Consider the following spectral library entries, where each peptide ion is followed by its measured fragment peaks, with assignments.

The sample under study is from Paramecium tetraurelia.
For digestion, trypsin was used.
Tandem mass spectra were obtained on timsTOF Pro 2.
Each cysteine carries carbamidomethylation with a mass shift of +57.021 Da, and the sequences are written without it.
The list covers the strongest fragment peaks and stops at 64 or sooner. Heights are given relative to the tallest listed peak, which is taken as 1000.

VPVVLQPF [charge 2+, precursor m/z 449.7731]
- mz[70.066]=1000 <imm. P>
- mz[84.045]=125 <imm. Q-NH3>
- mz[98.984]=108
- mz[116.355]=76
- mz[120.080]=119 <imm. F>
- mz[135.557]=138
- mz[149.023]=193
- mz[197.128]=155 <b(2)>
- mz[214.221]=136
- mz[225.545]=104
- mz[263.139]=894 <y(2)>
- mz[296.196]=255 <b(3)>
- mz[361.025]=152
- mz[363.024]=569
- mz[369.938]=197
- mz[395.263]=179 <b(4)>
- mz[508.348]=225 <b(5)>
- mz[778.569]=217
Reliability: 99%

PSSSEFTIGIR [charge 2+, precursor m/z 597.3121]
- mz[84.045]=21 <imm. E-H2O>
- mz[84.081]=51
- mz[86.097]=199 <imm. L/I>
- mz[89.071]=16
- mz[96.925]=15
- mz[101.071]=22
- mz[110.071]=31
- mz[120.081]=29 <imm. F>
- mz[129.102]=70
- mz[130.086]=18
- mz[136.075]=200
- mz[139.086]=15
- mz[147.112]=62
- mz[157.097]=349 <a(2)>
- mz[167.081]=84 <b(2)-H2O>
- mz[175.071]=19 <internal-SS>
- mz[175.119]=142 <y(1)>
- mz[185.092]=331 <b(2)>
- mz[198.154]=17
- mz[202.118]=16
- mz[212.102]=24
- mz[216.097]=24
- mz[227.101]=55
- mz[230.113]=26
- mz[233.166]=14
- mz[237.122]=18
- mz[246.181]=69
- mz[249.160]=18
- mz[254.112]=137 <b(3)-H2O>
- mz[272.123]=28 <b(3)>
- mz[286.102]=56
- mz[295.139]=20
- mz[302.112]=16
- mz[313.149]=17
- mz[323.133]=27
- mz[326.170]=26
- mz[328.194]=18 <y(3)-NH3>
- mz[341.144]=60 <b(4)-H2O>
- mz[345.223]=100 <y(3)>
- mz[359.156]=26 <b(4)>
- mz[363.614]=14
- mz[458.306]=59 <y(4)>
- mz[472.276]=139
- mz[488.197]=32 <b(5)>
- mz[559.353]=177 <y(5)>
- mz[585.363]=38
- mz[588.316]=25
- mz[673.705]=25
- mz[699.449]=32
- mz[706.423]=394 <y(6)>
- mz[835.464]=176 <y(7)>
- mz[892.457]=108
- mz[922.494]=338 <y(8)>
- mz[963.553]=30
- mz[972.247]=24
- mz[991.510]=30 <y(9)-H2O>
- mz[1009.527]=833 <y(9)>
- mz[1060.511]=36
- mz[1078.548]=156 <y(10)-H2O>
- mz[1096.340]=41
- mz[1096.562]=1000 <y(10)>
- mz[1106.531]=26
- mz[1107.545]=26
- mz[1193.608]=148 <precursor>
Reliability: 99%